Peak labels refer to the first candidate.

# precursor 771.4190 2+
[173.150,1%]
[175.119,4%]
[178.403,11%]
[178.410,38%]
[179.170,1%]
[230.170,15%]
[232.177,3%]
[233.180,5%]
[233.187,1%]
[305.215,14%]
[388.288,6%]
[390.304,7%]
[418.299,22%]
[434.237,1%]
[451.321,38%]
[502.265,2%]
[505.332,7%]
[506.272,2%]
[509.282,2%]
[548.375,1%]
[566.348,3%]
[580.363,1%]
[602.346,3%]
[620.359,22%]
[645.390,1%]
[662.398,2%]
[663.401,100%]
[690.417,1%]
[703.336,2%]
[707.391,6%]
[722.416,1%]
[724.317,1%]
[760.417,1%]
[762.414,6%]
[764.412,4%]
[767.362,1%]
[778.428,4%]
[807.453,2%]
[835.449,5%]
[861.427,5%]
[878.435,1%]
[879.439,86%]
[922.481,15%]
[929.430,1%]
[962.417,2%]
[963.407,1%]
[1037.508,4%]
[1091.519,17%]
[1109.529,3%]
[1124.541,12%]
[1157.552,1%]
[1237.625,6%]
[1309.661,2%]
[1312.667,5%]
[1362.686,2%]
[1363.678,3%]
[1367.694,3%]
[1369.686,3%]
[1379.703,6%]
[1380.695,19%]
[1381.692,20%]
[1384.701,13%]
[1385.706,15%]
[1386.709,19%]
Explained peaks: 451.32 y1, 566.35 y2, 663.40 y3, 778.43 y4, 835.45 y5, 922.48 y6, 1037.51 y7, 1124.54 y8, 418.30 b1, 505.33 b2, 620.36 b3, 707.39 b4, 764.41 b5, 879.44 b6, 1091.52 b8, 645.39 y3-18, 760.42 y4-18, 602.35 b3-18, 861.43 b6-18, 390.30 a1, 762.41 precursor-18^2+, 305.22 whole tag
Shortlist: {"[TMTpro]-LSDSGDPDK[TMTpro]": "very high"}
Modifications: a TMTpro tag on the N-terminus and a TMTpro tag on K9
Formula: C53[13C]14H110N12[15N]4O24
Monoisotopic mass: 1540.8230 Da
Explained intensity: 62%
Bond coverage: 8 of 8
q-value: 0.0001
Protein's organism: Homo sapiens
Neutral mass: 1540.823 Da
Residues whose order the peaks leave open: none

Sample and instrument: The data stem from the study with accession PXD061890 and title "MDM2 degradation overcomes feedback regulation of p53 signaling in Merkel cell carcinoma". Material from Homo sapiens was analysed. Digestion of the proteins employed trypsin. Mass spectrometer Orbitrap Fusion Lumos, fragmentation HCD.